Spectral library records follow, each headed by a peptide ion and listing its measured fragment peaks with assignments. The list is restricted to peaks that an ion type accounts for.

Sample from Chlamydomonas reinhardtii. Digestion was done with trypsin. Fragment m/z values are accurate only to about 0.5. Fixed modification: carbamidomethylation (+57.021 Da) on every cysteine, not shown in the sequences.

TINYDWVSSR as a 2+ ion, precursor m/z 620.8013
187.08 = 17.3% a2
215.12 = 13.1% b2
329.18 = 9.4% b3
349.20 = 19.2% y3
448.26 = 13.3% y4
464.32 = 6.9% a4
492.30 = 8.4% b4
513.91 = 25.0% y8²⁺
607.33 = 12.3% b5
612.10 = 29.0% p-H2O²⁺
634.43 = 14.7% y5
731.49 = 16.0% y6-H2O
749.40 = 26.3% y6
750.40 = 9.0% y6 13C
793.26 = 6.8% b6
874.50 = 6.1% b7-H2O
892.46 = 7.6% b7
912.50 = 18.9% y7
913.48 = 8.8% y7 13C
1026.56 = 100.0% y8
1027.54 = 45.1% y8 13C
ID confidence: almost certain, 99%

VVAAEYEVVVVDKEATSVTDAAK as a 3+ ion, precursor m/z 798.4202
691.45 = 2.2% y7
717.60 = 3.1% y14²⁺
766.06 = 5.2% b14²⁺
816.78 = 2.2% y16²⁺
863.54 = 2.3% y9
881.25 = 3.7% y17²⁺
960.55 = 1.4% b9
962.84 = 15.1% y18²⁺
1027.43 = 16.0% y19²⁺
1062.92 = 17.4% y20²⁺
1098.44 = 100.0% y21²⁺
1148.02 = 3.0% y22²⁺
ID confidence: almost certain, 99%

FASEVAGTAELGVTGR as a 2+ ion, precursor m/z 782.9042
333.20 = 10.8% y3
432.35 = 9.0% y4
489.32 = 14.5% y5
516.16 = 9.1% b5-H2O or y11²⁺
587.20 = 8.8% b6-H2O
602.51 = 16.5% y6
605.34 = 8.1% b6
674.12 = 100.0% y14²⁺
731.32 = 13.3% y7
774.10 = 73.9% p-H2O²⁺
802.43 = 15.6% y8
903.52 = 8.3% y9
960.48 = 32.6% y10
961.50 = 14.5% y10 13C
1031.57 = 20.2% y11
1032.54 = 15.1% y11 13C
ID confidence: almost certain, 99%